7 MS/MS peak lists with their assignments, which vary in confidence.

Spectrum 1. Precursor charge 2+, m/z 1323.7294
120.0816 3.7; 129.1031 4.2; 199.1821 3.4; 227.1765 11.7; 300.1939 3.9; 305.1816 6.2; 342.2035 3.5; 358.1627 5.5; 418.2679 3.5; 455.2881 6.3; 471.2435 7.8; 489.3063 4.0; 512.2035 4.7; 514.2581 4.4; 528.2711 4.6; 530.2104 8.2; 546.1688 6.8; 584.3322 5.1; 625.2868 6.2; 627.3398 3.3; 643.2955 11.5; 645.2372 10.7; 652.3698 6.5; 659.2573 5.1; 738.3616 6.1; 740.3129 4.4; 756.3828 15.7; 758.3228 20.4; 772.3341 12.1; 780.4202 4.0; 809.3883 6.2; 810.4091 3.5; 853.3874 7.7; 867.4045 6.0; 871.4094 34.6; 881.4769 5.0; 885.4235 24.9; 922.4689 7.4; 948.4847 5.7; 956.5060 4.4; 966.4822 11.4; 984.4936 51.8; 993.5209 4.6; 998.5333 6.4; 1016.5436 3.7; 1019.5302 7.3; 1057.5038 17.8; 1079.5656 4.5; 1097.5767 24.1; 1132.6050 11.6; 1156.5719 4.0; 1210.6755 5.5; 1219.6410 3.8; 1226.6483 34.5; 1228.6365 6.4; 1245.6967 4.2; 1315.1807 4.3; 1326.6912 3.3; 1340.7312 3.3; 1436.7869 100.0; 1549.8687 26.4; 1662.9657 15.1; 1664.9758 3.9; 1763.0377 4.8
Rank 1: ILIDEGDEVIIPIPTFTQYAISAK 0.99
Labelled peaks: 305.1816 [y3], 418.2679 [y4], 489.3063 [y5], 652.3698 [y6], 881.4769 [y8], 1226.6483 [y11], 1436.7869 [y13], 1549.8687 [y14], 1662.9657 [y15], 227.1765 [b2], 455.2881 [b4], 584.3322 [b5], 756.3828 [b7], 885.4235 [b8], 984.4936 [b9], 1097.5767 [b10], 129.1031 [y1-H2O], 966.4822 [b9-H2O], 1079.5656 [b10-H2O], 199.1821 [a2], 342.2035 [LID internal], 358.1627 [IDE internal], 471.2435 [LIDE internal], 120.0816 [imm F]

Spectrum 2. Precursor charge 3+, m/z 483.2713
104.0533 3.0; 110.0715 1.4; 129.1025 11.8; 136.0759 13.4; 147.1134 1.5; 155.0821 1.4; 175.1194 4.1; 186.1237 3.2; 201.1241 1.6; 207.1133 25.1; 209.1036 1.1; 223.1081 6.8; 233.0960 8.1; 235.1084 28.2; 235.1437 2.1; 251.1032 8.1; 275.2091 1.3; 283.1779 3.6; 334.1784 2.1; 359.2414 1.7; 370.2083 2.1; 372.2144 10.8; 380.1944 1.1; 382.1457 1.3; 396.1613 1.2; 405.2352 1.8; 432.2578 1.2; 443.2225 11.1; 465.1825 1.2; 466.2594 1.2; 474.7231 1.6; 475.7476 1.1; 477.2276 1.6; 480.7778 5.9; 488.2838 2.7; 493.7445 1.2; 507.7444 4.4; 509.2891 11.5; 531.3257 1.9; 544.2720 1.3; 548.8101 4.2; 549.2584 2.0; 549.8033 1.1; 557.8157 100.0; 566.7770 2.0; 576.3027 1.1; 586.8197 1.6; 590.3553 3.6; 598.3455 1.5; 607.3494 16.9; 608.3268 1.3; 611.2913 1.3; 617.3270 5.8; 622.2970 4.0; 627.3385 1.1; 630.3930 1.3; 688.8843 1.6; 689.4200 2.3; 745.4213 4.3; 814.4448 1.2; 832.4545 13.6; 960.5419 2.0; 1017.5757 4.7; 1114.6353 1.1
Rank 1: AYVPGKSKEEIAR 0.99
Labelled peaks: 175.1194 [y1], 359.2414 [y3], 488.2838 [y4], 617.3270 [y5], 745.4213 [y6], 832.4545 [y7], 960.5419 [y8], 480.7778 [y8²⁺], 1017.5757 [y9], 509.2891 [y9²⁺], 557.8157 [y10²⁺], 372.2144 [y10³⁺], 607.3494 [y11²⁺], 405.2352 [y11³⁺], 688.8843 [y12²⁺], 235.1084 [b2], 334.1784 [b3], 548.8101 [y10-H2O²⁺], 814.4448 [b8-NH3], 207.1133 [a2], 155.0821 [PG internal], 186.1237 [GK internal], 283.1779 [PGK internal], 370.2083 [PGKS internal], 136.0759 [imm Y]

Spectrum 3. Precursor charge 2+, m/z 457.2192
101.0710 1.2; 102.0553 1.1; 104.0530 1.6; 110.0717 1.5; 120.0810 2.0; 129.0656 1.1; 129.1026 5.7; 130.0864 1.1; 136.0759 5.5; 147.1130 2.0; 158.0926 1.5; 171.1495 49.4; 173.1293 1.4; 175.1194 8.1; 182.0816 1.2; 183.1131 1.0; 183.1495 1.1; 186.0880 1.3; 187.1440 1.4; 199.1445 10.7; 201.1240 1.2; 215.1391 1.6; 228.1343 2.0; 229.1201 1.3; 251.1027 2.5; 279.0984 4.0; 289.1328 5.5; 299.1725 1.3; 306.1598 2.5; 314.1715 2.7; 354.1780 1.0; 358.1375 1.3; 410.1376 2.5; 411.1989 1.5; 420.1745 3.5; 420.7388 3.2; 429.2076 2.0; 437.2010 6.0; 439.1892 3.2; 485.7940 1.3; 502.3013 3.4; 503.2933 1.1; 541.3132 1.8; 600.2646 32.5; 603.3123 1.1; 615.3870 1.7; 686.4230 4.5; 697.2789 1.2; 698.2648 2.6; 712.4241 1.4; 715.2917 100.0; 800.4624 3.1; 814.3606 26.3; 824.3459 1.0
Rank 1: VVDYMMR 0.99
Labelled peaks: 175.1194 [y1], 306.1598 [y2], 437.2010 [y3], 600.2646 [y4], 715.2917 [y5], 814.3606 [y6], 199.1445 [b2], 314.1715 [b3], 158.0926 [y1-NH3], 289.1328 [y2-NH3], 420.1745 [y3-NH3], 697.2789 [y5-H2O], 698.2648 [y5-NH3], 171.1495 [a2], 251.1027 [DY-CO internal], 279.0984 [DY internal], 410.1376 [DYM internal], 104.0530 [imm M], 136.0759 [imm Y]

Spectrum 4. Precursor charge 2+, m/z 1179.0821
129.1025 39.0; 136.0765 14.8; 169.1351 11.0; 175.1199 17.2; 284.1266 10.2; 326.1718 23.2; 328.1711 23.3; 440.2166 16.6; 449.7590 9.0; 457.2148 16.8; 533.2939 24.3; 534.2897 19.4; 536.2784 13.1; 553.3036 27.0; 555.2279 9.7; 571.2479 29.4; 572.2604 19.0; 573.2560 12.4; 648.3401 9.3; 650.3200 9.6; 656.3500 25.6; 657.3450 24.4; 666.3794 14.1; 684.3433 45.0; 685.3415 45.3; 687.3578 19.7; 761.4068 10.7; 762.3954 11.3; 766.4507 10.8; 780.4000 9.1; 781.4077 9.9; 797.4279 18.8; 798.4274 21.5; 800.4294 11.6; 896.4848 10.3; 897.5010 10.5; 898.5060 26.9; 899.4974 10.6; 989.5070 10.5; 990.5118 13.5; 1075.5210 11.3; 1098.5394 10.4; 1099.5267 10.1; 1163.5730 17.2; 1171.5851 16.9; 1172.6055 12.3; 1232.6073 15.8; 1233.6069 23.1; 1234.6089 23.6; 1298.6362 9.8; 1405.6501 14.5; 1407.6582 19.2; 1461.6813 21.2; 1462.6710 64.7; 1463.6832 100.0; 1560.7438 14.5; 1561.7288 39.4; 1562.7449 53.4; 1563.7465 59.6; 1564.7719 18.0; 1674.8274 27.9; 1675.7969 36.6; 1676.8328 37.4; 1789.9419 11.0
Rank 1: MPVENIIVGGDGADEVIDNIMR 0.99
Labelled peaks: 175.1199 [y1], 533.2939 [y4], 761.4068 [y6], 989.5070 [y8], 1232.6073 [y11], 1461.6813 [y14], 1560.7438 [y15], 328.1711 [b3], 457.2148 [b4], 571.2479 [b5], 684.3433 [b6], 797.4279 [b7], 896.4848 [b8], 780.4000 [b7-NH3], 656.3500 [a6], 1233.6069 [y11 iso1], 1234.6089 [y11 iso2]

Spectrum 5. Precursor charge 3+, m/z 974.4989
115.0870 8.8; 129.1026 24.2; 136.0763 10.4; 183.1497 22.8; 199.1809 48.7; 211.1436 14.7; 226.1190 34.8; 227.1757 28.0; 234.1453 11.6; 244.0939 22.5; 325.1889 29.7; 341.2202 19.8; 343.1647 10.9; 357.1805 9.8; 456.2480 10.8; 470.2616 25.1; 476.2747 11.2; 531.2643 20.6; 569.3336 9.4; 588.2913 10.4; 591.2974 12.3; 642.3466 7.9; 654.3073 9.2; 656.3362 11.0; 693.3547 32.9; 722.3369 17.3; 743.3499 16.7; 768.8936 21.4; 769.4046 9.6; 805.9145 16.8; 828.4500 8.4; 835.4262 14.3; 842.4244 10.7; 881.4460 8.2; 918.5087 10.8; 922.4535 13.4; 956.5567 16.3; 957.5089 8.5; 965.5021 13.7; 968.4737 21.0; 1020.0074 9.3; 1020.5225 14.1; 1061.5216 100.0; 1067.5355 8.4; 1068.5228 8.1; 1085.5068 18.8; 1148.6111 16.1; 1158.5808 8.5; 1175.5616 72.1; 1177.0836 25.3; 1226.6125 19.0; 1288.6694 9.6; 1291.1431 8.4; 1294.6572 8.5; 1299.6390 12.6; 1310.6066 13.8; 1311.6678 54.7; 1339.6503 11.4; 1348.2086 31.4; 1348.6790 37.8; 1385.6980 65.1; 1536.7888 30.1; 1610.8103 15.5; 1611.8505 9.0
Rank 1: LLNEVSNLHQYPQPINPELMDEISK 0.50; else LINEVSNLHQYPQPINPELMDEISK 0.50
The sequence fits with Ile and with Leu.
Labelled peaks (first sequence): 234.1453 [y2], 476.2747 [y4], 591.2974 [y5], 722.3369 [y6], 835.4262 [y7], 1061.5216 [y9], 531.2643 [y9²⁺], 1175.5616 [y10], 588.2913 [y10²⁺], 1288.6694 [y11], 1385.6980 [y12], 693.3547 [y12²⁺], 1610.8103 [y14], 805.9145 [y14²⁺], 1020.0074 [y17²⁺], 1177.0836 [y20²⁺], 1226.6125 [y21²⁺], 1291.1431 [y22²⁺], 227.1757 [b2], 341.2202 [b3], 470.2616 [b4], 569.3336 [b5], 1148.6111 [b10], 1311.6678 [b11], 656.3362 [b11²⁺], 1536.7888 [b13], 768.8936 [b13²⁺], 129.1026 [y1-H2O], 1067.5355 [y18-H2O²⁺], 1339.6503 [y23-NH3²⁺], 1294.6572 [b11-NH3], 199.1809 [a2], 183.1497 [PI-CO internal], 211.1436 [PI internal], 226.1190 [PQ internal], 244.0939 [NE internal], 325.1889 [PIN internal], 343.1647 [NEV internal], 357.1805 [LNE internal], 456.2480 [LNEV internal], 136.0763 [imm Y]

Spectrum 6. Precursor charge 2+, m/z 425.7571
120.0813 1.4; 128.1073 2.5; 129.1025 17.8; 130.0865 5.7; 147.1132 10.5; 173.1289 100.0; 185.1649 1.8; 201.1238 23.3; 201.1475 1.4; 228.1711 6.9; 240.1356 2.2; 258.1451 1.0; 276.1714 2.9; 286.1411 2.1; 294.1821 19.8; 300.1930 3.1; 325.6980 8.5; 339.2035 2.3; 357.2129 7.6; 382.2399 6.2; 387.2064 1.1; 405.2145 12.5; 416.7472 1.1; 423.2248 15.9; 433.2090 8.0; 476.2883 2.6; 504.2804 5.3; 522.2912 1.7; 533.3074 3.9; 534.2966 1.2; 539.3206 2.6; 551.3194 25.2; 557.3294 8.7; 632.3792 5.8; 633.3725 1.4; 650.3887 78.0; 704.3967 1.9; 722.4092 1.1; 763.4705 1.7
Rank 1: SIVKEFK 0.99
Labelled peaks: 147.1132 [y1], 294.1821 [y2], 423.2248 [y3], 551.3194 [y4], 650.3887 [y5], 325.6980 [y5²⁺], 763.4705 [y6], 382.2399 [y6²⁺], 201.1238 [b2], 300.1930 [b3], 557.3294 [b5], 704.3967 [b6], 129.1025 [y1-H2O], 130.0865 [y1-NH3], 276.1714 [y2-H2O], 405.2145 [y3-H2O], 533.3074 [y4-H2O], 534.2966 [y4-NH3], 632.3792 [y5-H2O], 539.3206 [b5-H2O], 173.1289 [a2], 416.7472 [p-H2O²⁺], 228.1711 [VK internal], 240.1356 [KE-H2O internal], 258.1451 [KE internal], 339.2035 [VKE-H2O internal], 357.2129 [VKE internal], 504.2804 [VKEF internal], 120.0813 [imm F]

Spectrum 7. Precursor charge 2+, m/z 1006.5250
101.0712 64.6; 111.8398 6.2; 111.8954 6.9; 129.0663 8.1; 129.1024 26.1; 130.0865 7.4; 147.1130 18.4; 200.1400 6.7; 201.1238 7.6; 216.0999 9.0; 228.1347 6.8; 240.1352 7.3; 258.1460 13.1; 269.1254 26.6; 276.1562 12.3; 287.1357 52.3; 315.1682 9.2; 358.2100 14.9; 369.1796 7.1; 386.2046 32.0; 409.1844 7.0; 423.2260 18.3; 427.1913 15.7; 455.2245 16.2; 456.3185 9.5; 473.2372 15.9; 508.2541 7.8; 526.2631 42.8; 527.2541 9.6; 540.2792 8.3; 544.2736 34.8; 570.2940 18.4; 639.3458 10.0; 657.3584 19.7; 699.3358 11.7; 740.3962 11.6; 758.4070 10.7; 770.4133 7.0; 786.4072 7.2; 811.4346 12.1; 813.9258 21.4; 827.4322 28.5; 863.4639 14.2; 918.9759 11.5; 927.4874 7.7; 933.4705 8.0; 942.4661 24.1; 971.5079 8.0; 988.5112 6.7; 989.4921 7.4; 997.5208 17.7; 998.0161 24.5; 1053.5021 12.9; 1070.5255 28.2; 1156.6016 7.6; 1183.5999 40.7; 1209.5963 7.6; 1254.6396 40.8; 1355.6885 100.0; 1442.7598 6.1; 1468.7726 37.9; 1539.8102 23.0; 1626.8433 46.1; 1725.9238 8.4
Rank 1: ASQVSAITALQDKEFFEK 0.99
Labelled peaks: 147.1130 [y1], 276.1562 [y2], 423.2260 [y3], 570.2940 [y4], 699.3358 [y5], 827.4322 [y6], 942.4661 [y7], 1070.5255 [y8], 1183.5999 [y9], 1254.6396 [y10], 1355.6885 [y11], 1468.7726 [y12], 1539.8102 [y13], 770.4133 [y13²⁺], 1626.8433 [y14], 813.9258 [y14²⁺], 1725.9238 [y15], 863.4639 [y15²⁺], 927.4874 [y16²⁺], 287.1357 [b3], 386.2046 [b4], 473.2372 [b5], 544.2736 [b6], 657.3584 [b7], 758.4070 [b8], 1442.7598 [b14], 933.4705 [b17²⁺], 129.1024 [y1-H2O], 130.0865 [y1-NH3], 258.1460 [y2-H2O], 918.9759 [y16-NH3²⁺], 269.1254 [b3-H2O], 369.1796 [b4-NH3], 455.2245 [b5-H2O], 526.2631 [b6-H2O], 639.3458 [b7-H2O], 740.3962 [b8-H2O], 811.4346 [b9-H2O], 786.4072 [b15-H2O²⁺], 358.2100 [a4], 997.5208 [p-H2O²⁺], 998.0161 [p-NH3²⁺], 200.1400 [QV-CO internal], 216.0999 [SQ internal], 228.1347 [QV internal], 315.1682 [SQV internal], 101.0712 [imm Q]

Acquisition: The study's record names Nitratidesulfovibrio vulgaris str. Hildenborough and Methanococcus maripaludis S2. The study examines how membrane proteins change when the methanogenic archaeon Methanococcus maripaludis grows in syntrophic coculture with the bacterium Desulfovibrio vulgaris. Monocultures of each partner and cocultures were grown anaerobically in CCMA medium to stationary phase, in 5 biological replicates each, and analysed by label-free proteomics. Protease: trypsin. Acquired on Orbitrap Exploris 480 with HCD.